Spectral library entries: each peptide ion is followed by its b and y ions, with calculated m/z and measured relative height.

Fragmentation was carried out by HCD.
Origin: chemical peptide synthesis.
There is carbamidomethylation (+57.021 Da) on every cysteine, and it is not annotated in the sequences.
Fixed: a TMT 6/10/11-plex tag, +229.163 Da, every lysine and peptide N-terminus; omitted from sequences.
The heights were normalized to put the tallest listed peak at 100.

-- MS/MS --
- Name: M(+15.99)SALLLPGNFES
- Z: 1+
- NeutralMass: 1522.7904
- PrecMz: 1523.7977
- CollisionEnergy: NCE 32
M/Z|I(rel) (%)|label
377.206|5|b1
464.238|5|b2
535.275|17|b3
648.359|50|b4
650.278|36|y6
761.443|100|b5
763.362|10|y7
874.527|86|b6
1028.601|2|b8
1142.644|3|b9
1289.713|2|b10
1418.755|3|b11

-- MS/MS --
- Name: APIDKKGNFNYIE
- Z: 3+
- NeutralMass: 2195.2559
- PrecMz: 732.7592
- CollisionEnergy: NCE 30
M/Z|I(rel) (%)|label
261.145|14|y2
301.207|100|b1
626.371|100|b4
670.947|14|b6^2
785.953|100|y9^2
887.035|14|b10^2
948.535|57|y12^2
968.567|14|b11^2

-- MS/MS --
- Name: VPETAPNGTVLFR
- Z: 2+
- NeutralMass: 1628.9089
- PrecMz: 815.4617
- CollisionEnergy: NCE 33
M/Z|I(rel) (%)|label
175.119|8|y1
322.187|2|y2
329.239|100|b1
435.271|2|y3
534.340|1|y4
555.334|6|b3
651.346|4|y12^2
656.382|4|b4
692.409|2|y6
727.419|10|b5
806.452|4|y7
903.505|13|y8
974.542|4|y9
1075.589|8|y10
1096.584|2|b9
1195.652|2|b10
1204.632|2|y11
1301.685|77|y12
1308.736|1|b11
1455.804|1|b12

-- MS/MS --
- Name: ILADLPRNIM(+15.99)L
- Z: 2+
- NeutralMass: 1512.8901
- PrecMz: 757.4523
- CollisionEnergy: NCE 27
M/Z|I(rel) (%)|label
279.137|7|y2
343.254|42|b1
392.221|1|y3
456.338|20|b2
504.824|6|b7^2
527.375|9|b3
561.845|4|b8^2
618.387|6|b9^2
642.402|100|b4
691.905|15|b10^2
755.486|15|b5
759.418|12|y6
872.502|45|y7
987.529|4|y8
1058.566|7|y9
1122.683|1|b8
1171.650|12|y10

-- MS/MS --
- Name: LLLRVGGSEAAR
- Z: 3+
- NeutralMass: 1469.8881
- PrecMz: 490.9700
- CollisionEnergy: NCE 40
M/Z|I(rel) (%)|label
175.119|100|y1
246.156|8|y2
317.193|40|y3
343.254|59|b1
363.265|21|b4^2
441.310|2|b6^2
446.236|9|y4
451.744|3|y9^2
456.338|89|b2
469.821|5|b7^2
508.286|4|y10^2
513.337|16|b8^2
533.268|12|y5
564.828|16|y11^2
569.422|34|b3
577.858|84|b9^2
590.289|22|y6
613.377|31|b10^2
647.311|100|y7
648.896|19|b11^2
746.379|58|y8
1154.709|7|b9

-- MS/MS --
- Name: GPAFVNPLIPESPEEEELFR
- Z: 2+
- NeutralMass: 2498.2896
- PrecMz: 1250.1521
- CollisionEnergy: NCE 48
M/Z|I(rel) (%)|label
175.119|41|y1
287.192|68|b1
322.187|11|y2
384.244|21|b2
435.271|21|y3
455.282|100|b3
564.314|14|y4
602.350|93|b4
681.315|2|y11^2
693.357|11|y5
701.418|24|b5
815.461|47|b6
822.399|8|y6
912.514|6|b7
1025.598|3|b8
1048.495|7|y8
1135.527|7|y9
1361.622|7|y11
1684.843|2|y14

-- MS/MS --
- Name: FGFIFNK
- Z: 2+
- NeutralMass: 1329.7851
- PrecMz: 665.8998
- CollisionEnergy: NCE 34
M/Z|I(rel) (%)|label
376.276|62|y1
377.239|100|b1
434.260|48|b2
490.319|55|y2
581.328|83|b3
637.387|94|y3
694.413|54|b4
750.471|32|y4
841.481|18|b5
897.540|12|y5
954.561|44|y6

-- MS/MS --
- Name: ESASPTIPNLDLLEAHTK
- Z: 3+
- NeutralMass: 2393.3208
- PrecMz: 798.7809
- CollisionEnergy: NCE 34
M/Z|I(rel) (%)|label
307.695|8|y3^2
343.213|3|y4^2
359.213|2|b1
376.276|25|y1
407.735|3|y5^2
464.277|8|y6^2
477.323|43|y2
517.282|13|b3
520.819|7|y7^2
604.314|39|b4
614.382|38|y3
685.419|30|y4
740.422|13|y11^2
802.414|50|b6
814.462|33|y5
915.498|100|b7
927.546|17|y6
1040.630|9|y7
1126.594|3|b9
1155.657|13|y8
1354.705|4|b11
1479.837|14|y11

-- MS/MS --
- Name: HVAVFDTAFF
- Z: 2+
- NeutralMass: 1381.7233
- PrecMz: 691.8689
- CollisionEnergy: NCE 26
M/Z|I(rel) (%)|label
166.086|8|y1
313.155|65|y2
367.229|3|b1
384.192|2|y3
392.239|6|b5^2
449.753|32|b6^2
466.298|5|b2
485.239|2|y4
500.277|100|b7^2
535.795|82|b8^2
537.335|10|b3
609.329|15|b9^2
636.403|27|b4
783.471|11|b5
898.498|15|b6
999.546|10|b7
1070.583|50|b8
1217.652|3|b9

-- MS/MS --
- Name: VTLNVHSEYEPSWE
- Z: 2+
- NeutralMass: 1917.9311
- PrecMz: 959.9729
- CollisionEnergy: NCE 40
M/Z|I(rel) (%)|label
148.060|3|y1
329.239|18|b1
334.140|17|y2
421.172|3|y3
430.286|17|b2
490.790|26|b7^2
518.225|8|y4
543.370|19|b3
555.311|17|b8^2
636.843|5|b9^2
657.413|100|b4
701.364|5|b10^2
756.482|79|b5
893.541|10|b6
980.573|5|b7
1109.615|5|b8

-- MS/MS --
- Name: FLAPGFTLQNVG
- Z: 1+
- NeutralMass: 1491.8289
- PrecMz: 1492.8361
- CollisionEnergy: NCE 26
M/Z|I(rel) (%)|label
377.239|7|b1
490.323|18|b2
530.293|1|y5
561.360|72|b3
658.413|3|b4
715.434|7|b5
862.502|26|b6
932.484|100|y9
963.550|29|b7
1003.521|23|y10
1076.634|36|b8
1116.605|6|y11
1204.693|42|b9
1318.736|45|b10
1417.804|66|b11